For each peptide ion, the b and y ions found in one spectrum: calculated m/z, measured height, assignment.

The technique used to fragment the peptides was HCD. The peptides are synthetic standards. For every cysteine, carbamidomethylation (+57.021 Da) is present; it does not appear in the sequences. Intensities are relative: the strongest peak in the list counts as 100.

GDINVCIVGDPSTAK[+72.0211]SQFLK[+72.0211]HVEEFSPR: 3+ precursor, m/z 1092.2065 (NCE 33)
173.06	2	b2
175.12	8	y1
272.17	13	y2
286.14	16	b3
359.20	14	y3
400.18	16	b4
499.25	24	b5
500.75	2	y8²⁺
506.27	16	y4
635.31	15	y5
730.88	2	y11²⁺
764.36	28	y6
794.91	1	y12²⁺
838.43	5	y13²⁺
863.43	22	y7
928.46	5	b9
938.48	6	y14²⁺
974.00	7	y15²⁺
1000.48	51	y8
1024.53	5	y16²⁺
1068.04	4	y17²⁺
1116.57	100	y18²⁺
1174.08	8	y19²⁺
1200.60	31	y9
1202.59	37	y20²⁺
1227.57	2	b12
1252.13	21	y21²⁺
1308.67	11	y22²⁺
1313.68	19	y10
1385.17	2	b24²⁺
1460.75	20	y11
1588.81	14	y12
1675.84	28	y13
1875.96	11	y14
1947.00	3	y15

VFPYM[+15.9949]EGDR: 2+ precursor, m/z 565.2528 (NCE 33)
175.12	44	y1
247.14	12	b2
290.15	4	y2
312.13	1	y5²⁺
344.20	1	b3
347.17	11	y3
393.66	6	y6²⁺
442.18	100	y7²⁺
476.21	14	y4
515.72	8	y8²⁺
623.25	40	y5
786.31	42	y6
883.36	75	y7

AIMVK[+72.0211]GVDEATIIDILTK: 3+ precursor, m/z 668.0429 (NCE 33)
147.11	21	y1
185.13	38	b2
248.16	38	y2
316.17	33	b3
361.24	26	y3
415.24	11	b4
474.33	25	y4
589.36	36	y5
615.35	11	b5
616.34	6	y11²⁺
672.37	10	b6
702.44	100	y6
771.44	11	b7
794.45	4	y14²⁺
815.52	32	y7
886.47	5	b8
916.57	32	y8
987.61	9	y9
1015.51	10	b9
1187.60	5	b11
1231.68	8	y11
1387.77	5	y13

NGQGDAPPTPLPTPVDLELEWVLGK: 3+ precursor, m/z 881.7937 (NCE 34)
147.11	44	y1
172.07	100	b2
204.13	64	y2
317.22	72	y3
472.18	24	b5
602.37	34	y5
838.37	25	b9
973.54	31	y8
1201.65	32	y10
1397.77	33	y12

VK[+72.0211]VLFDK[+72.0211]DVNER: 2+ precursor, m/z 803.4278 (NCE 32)
175.12	14	y1
300.19	100	b2
304.16	4	y2
399.26	44	b3
418.20	9	y3
512.34	7	b4
517.27	11	y4
545.29	1	b8²⁺
547.76	1	y8²⁺
632.30	8	y5
753.89	1	y11²⁺
832.42	16	y6
947.44	22	y7
1089.58	1	b8
1094.51	50	y8
1207.60	56	y9
1306.66	51	y10
1431.74	1	b11
1506.78	1	y11